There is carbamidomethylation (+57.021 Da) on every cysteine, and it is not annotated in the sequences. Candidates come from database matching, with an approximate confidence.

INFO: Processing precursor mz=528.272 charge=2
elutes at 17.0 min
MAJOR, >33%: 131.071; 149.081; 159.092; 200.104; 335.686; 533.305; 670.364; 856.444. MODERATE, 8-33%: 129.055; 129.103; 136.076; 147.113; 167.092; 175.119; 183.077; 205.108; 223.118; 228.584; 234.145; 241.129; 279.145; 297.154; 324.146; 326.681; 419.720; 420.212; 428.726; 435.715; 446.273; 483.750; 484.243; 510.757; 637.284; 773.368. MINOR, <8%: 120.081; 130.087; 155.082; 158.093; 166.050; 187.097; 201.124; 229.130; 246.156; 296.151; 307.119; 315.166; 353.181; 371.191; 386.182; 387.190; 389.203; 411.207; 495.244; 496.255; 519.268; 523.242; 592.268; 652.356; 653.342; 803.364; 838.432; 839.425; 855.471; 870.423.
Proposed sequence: AQWHSSLAR
Assignment confidence: secure, 99%
Not ruled out: none close
PTMs: none
Formula: C46H70N16O13
Calculated monoisotopic mass: 1054.5308 Da
Explained intensity: 61%
Cleavages seen: 6 of 8
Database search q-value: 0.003
Organism: Homo sapiens
Observed mass: 1054.529 Da
Cleavage: one end was not made by the enzyme
Order not fixed by the main ion series: A1-Q2, S6-L7
Annotated peaks: y1 = 175.119; y2 = 246.156; y4 = 446.273; y5 = 533.305; y6 = 670.364; y6 2+ = 335.686; y7 = 856.444; y7 2+ = 428.726; b2 = 200.104; b3 = 386.182; b4 = 523.242; y1-NH3 = 158.093; y2-NH3 = 229.130; y6-H2O = 652.356; y6-NH3 = 653.342; y6-H2O 2+ = 326.681; y7-H2O = 838.432; y7-NH3 = 839.425; y7-H2O 2+ = 419.720; y7-NH3 2+ = 420.212; y8-H2O 2+ = 483.750; y8-NH3 2+ = 484.243; b2-NH3 = 183.077; b5-H2O = 592.268; a4 = 495.244; parent-H2O 2+ = 519.268; int SL = 201.124; int WH-CO = 296.151; int WH = 324.146; Imm-W = 159.092

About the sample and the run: The sample originates from Homo sapiens. Cleaved with trypsin. Fragmentation: HCD; instrument: Orbitrap Exploris 480.